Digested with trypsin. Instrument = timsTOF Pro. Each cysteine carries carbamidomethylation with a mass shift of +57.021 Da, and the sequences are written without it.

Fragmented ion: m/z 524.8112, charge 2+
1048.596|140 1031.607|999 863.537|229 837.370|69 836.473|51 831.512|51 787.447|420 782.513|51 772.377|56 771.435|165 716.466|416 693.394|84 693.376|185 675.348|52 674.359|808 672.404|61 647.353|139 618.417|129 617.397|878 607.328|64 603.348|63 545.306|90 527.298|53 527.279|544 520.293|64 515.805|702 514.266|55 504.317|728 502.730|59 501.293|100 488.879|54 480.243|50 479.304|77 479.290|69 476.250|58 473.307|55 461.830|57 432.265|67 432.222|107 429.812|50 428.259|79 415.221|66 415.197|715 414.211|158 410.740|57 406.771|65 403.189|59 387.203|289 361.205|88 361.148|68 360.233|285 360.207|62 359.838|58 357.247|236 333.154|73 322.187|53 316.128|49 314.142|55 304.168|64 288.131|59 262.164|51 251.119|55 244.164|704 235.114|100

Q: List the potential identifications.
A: QGFVIFIPK, very high, 99%

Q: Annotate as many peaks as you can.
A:
* 244.164 = y_2+
* 357.247 = y_3+
* 504.317 = y_4+
* 617.397 = y_5+
* 716.466 = y_6+
* 863.537 = y_7+
* 432.265 = y_7++
* 333.154 = b_3+
* 432.222 = b_4+
* 545.306 = b_5+
* 316.128 = b_3-NH3+
* 414.211 = b_4-H2O+
* 415.197 = b_4-NH3+
* 527.298 = b_5-H2O+
* 674.359 = b_6-H2O+
* 675.348 = b_6-NH3+
* 787.447 = b_7-H2O+
* 515.805 = prec-H2O++
* 473.307 = VIFI internal

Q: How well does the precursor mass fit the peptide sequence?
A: Error -3.7 ppm vs. calculated m/z 524.8131.

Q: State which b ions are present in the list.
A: b3, b4 and b5.